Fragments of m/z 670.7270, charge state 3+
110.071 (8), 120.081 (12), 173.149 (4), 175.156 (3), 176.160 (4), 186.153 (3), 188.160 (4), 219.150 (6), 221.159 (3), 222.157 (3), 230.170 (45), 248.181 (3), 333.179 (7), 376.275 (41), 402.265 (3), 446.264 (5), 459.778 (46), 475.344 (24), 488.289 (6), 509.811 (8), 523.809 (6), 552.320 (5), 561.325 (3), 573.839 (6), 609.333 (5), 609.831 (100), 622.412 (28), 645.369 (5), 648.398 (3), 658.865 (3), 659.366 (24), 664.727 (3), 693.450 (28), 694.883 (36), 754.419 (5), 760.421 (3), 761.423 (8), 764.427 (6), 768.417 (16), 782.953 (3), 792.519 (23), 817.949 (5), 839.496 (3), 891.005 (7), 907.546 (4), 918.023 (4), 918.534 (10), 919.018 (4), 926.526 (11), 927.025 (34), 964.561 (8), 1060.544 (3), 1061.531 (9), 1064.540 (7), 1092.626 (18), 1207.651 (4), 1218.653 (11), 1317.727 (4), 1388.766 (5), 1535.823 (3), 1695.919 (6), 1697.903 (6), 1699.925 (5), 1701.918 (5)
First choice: [TMT6plex]-CLK[TMT6plex]DGAGDVAFVK[TMT6plex] (confident, 99%)
Mods: a TMT 6/10/11-plex tag on the N-terminus, a TMT 6/10/11-plex tag on K3 and a TMT 6/10/11-plex tag on K13; Formula: C82[13C]12H155N18[15N]3O24S; Calculated monoisotopic mass: 2009.1588 Da; Bond coverage: 12 of 12; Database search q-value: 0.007; Protein match: Serotransferrin (TF, P02787); Taxon: Homo sapiens; Observed mass: 2009.159 Da; Order taken from the database: none
Annotation: 120.081: Imm-F, 230.170: cleaved tag, 333.179: b1, 376.275: y1, 402.265: b3²⁺, 446.264: b2, 459.778: b4²⁺, 475.344: y2, 488.289: b5²⁺, 523.809: b6²⁺, 552.320: b7²⁺, 609.831: b8²⁺, 622.412: y3, 659.366: b9²⁺, 664.727: prec-H2O³⁺, 693.450: y4, 694.883: b10²⁺, 768.417: b11²⁺, 782.953: y11²⁺, 792.519: y5, 817.949: b12²⁺, 839.496: y12²⁺, 907.546: y6, 964.561: y7, 1092.626: y9, 1207.651: y10, 1218.653: b8, 1317.727: b9, 1388.766: b10, 1535.823: b11

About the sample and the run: In terms of species, the sample is from Homo sapiens. Sample details: material: vitreous humor. Protease: trypsin. MS instrument: Orbitrap Exploris 480 | fragmentation: HCD.